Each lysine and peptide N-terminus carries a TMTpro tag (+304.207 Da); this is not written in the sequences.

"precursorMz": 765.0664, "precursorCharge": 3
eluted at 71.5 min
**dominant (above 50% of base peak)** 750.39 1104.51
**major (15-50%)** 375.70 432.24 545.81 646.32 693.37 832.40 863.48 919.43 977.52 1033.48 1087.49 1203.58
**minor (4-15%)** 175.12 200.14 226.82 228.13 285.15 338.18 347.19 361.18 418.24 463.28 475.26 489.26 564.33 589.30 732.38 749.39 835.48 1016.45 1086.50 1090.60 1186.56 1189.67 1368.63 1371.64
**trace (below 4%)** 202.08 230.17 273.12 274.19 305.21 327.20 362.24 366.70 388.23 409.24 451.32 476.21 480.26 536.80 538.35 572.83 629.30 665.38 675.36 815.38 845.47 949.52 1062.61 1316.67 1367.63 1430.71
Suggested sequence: GTTEGINLVANSWGNSNVR
Est. probability: 0.99
PTMs: only the fixed ones
Theoretical neutral mass: 2292.1783 Da
Error: -0.4 ppm
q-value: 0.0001
Residues the ladder does not order: none
Annotated peaks: b5 750.39, y10 1104.51, b7 977.52, b6 863.48, y6 646.32, y9 1033.48, b4 693.37, y7 832.40, y11 1203.58, y8 919.43, y10-17 1087.49, b8 1090.60, b3 564.33, y9-17 1016.45, int. IN 228.13, a6 835.48, y1 175.12, int. GIN 285.15, y4 475.26, y5 589.30, y11-17 1186.56, b2 463.28, int. IN-28 200.14, b9 1189.67, b5-18 732.38, y10-18 1086.50, y12 1316.67, y13 1430.71, y6-17 629.30, y3 388.23, whole tag 305.21, int. NS 202.08, y2 274.19, b6-18 845.47, int. ANS 273.12, y7-17 815.38, int. NLV 327.20, a8 1062.61, a4 665.38, b1 362.24, b4-18 675.36, a7 949.52

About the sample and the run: Protease: trypsin. Instrument | Orbitrap Fusion Lumos.